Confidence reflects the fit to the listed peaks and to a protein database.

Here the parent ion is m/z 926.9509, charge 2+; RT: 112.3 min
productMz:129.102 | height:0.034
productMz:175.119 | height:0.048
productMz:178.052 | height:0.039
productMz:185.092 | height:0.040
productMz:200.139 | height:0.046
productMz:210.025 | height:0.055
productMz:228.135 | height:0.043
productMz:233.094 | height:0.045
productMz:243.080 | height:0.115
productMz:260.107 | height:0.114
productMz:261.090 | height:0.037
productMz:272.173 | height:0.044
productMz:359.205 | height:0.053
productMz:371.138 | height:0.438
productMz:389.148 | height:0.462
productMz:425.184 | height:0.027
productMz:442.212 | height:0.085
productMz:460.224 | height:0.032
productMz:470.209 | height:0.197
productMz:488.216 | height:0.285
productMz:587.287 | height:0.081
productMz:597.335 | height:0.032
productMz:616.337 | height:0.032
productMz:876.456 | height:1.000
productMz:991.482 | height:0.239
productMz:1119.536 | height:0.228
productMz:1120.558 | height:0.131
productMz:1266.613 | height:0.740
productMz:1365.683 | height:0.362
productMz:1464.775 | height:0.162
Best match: EMQVVFQDPYGSLSPR, probability 0.99
PTMs: none | Chemical formula: C82H125N21O26S | Precursor mass error: +2.5 ppm | Explained intensity: 89% | Bond coverage: 11 of 15 | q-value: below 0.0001 | Neutral mass: 1851.887 Da
Peak assignments:
y1: 175.119
internal-SP: 185.092
internal-QV-CO: 200.139
internal-QV: 228.135
a2: 233.094
b2-H2O: 243.080
internal-MQ: 260.107
b2: 261.090
y2: 272.173
y3: 359.205
b3-H2O: 371.138
b3: 389.148
a4: 460.224
b4-H2O: 470.209
b4: 488.216
b5: 587.287
y6: 616.337
y8: 876.456
y9: 991.482
y10: 1119.536
y11: 1266.613
y12: 1365.683

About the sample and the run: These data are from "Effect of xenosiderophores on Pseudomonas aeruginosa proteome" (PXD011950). The sample was taken from Pseudomonas aeruginosa PAO1. The sample: strain: PAO1; material: cell lysate; medium: iron-starvation medium. Protein cleavage by trypsin. Data acquired on Q Exactive.